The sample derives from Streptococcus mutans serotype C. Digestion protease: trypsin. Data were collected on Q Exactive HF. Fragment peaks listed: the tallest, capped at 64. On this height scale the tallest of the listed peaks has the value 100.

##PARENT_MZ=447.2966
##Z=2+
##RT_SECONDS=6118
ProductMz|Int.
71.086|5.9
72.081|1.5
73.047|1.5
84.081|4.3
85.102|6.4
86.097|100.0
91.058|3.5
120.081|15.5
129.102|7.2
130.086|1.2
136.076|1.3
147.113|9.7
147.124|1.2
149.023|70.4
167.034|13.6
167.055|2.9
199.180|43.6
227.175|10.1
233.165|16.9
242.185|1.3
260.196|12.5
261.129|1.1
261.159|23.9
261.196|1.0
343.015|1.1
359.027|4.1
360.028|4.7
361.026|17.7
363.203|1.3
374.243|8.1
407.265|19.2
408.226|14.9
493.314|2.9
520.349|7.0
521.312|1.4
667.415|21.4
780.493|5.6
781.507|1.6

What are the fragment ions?
147.11	y1
260.20	y2
407.27	y3
520.35	y4
667.42	y5
780.49	y6
227.18	b2
374.24	b3
129.10	y1-H2O
130.09	y1-NH3
242.19	y2-H2O
199.18	a2
233.17	int LF-CO
261.16	int LF
408.23	int FIF
521.31	int LFIF
84.08	immonium K-NH3
86.10	immonium L/I
120.08	immonium F

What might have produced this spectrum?
LLFIFLK (confidence 99%)

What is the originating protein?
DNA polymerase III PolC-type (polC, Q8DWE0), residues 580 to 586.

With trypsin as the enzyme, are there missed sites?
None.

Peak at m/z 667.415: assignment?
That's y5 at m/z 667.415, in other words the last 5 residues (FIFLK), charge 1+.

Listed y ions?
y1, y2, y3, y4, y5 and y6.